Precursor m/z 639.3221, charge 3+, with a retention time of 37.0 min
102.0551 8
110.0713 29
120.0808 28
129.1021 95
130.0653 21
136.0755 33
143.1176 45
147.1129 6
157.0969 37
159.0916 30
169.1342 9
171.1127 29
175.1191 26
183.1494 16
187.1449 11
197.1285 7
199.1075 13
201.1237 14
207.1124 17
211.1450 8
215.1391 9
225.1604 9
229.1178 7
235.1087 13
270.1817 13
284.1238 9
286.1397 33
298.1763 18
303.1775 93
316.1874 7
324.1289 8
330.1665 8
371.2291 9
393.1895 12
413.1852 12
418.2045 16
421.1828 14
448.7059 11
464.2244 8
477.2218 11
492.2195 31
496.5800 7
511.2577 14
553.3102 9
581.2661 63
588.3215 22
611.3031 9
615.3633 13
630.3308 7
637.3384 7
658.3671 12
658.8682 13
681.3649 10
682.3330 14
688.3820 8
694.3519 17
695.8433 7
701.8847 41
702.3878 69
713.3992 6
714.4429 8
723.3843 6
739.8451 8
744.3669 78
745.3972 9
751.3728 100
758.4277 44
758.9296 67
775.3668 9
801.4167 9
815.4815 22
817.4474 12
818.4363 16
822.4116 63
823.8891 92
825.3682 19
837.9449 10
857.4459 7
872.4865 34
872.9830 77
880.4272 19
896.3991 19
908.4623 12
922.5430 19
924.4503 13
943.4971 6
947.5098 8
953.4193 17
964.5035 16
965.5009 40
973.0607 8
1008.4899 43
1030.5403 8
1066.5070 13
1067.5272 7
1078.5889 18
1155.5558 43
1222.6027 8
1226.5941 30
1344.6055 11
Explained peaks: 175.1191 y1, 303.1775 y2, 418.2045 y3, 581.2661 y4, 694.3519 y5, 751.3728 y6, 822.4116 y7, 1008.4899 y8, 1155.5558 y9, 1226.5941 y10, 682.3330 y11^2, 739.8451 y12^2, 775.3668 y13^2, 823.8891 y14^2, 880.4272 y15^2, 157.0969 b2, 270.1817 b3, 908.4623 b9, 1222.6027 b12, 129.1021 a2, 143.1176 int(GL-CO), 171.1127 int(GL), 183.1494 int(LP-CO), 211.1450 int(LP), 284.1238 int(PAD), 324.1289 int(ADH), 421.1828 int(PADH), 492.2195 int(PADHA), 110.0713 immonium H, 120.0808 immonium F, 136.0755 immonium Y, 159.0916 immonium W
Match: GVLPADHAFWAGLYDQR
Conf.: 0.99
PTMs: none
Chemical formula: C89H126N24O24
Calculated monoisotopic mass: 1914.9377 Da
Precursor mass error: +3.5 ppm
Explained intensity: 48%
Bonds covered: 15 of 16
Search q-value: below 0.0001
Source protein: Tetratricopeptide TPR_2 repeat protein (Amuc_1716, B2UMH8)
Position in protein: 336-352
Neutral mass: 1914.944 Da
Order not shown by the fragments: G1-V2

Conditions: organism=Akkermansia muciniphila ATCC BAA-835. Sample conditions: strain: MucT (ATCC BAA-835); material: cells; medium: basal medium; treatment: vehicle control; time: 21 h. The protein sample was treated with trypsin for digestion. The spectra come from Orbitrap Exploris 480, and fragmentation was by HCD.